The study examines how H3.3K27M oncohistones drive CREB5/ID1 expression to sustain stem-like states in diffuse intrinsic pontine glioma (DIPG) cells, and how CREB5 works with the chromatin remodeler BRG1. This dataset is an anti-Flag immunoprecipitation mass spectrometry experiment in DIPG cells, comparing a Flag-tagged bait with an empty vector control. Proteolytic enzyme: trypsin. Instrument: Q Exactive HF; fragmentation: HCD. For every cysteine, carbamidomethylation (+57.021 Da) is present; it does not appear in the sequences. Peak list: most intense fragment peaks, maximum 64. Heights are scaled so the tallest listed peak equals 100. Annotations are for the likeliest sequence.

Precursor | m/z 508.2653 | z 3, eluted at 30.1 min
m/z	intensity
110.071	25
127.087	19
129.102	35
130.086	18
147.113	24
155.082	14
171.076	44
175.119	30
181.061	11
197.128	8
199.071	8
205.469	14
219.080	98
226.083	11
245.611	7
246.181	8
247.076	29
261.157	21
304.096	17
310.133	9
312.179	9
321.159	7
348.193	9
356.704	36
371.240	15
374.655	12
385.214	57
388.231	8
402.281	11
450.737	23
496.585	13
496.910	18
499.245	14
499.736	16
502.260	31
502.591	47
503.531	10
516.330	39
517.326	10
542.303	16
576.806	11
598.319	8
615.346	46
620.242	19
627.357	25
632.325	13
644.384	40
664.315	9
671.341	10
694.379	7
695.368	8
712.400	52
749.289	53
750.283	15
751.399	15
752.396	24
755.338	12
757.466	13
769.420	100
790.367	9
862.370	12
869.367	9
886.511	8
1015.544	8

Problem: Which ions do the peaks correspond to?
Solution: 147.11 -> y1 +K | 402.28 -> y3 +VR | 516.33 -> y4 +N | 644.38 -> y5 +Q | 757.47 -> y6 +L | 886.51 -> y7 +E | 1015.54 -> y8 +E | 576.81 -> y9++ +H | 129.10 -> y1-H2O | 130.09 -> y1-NH3 | 627.36 -> y5-NH3 | 632.33 -> y10-NH3++ | 226.08 -> b2-NH3 | 245.61 -> b4-H2O++ | 620.24 -> b5-NH3 | 310.13 -> b5-H2O++ | 749.29 -> b6-NH3 | 374.66 -> b6-H2O++ | 862.37 -> b7-NH3 | 502.26 -> prec-H2O+++ | 502.59 -> prec-NH3+++ | 110.07 -> H immonium

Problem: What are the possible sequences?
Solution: QNQHEELQNVRK 99%

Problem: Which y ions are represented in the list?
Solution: y1, y3, y4, y5, y6, y7, y8 and y9.

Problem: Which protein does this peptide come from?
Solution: Atlastin-2 (ATL2, Q8NHH9), residues 271 to 282.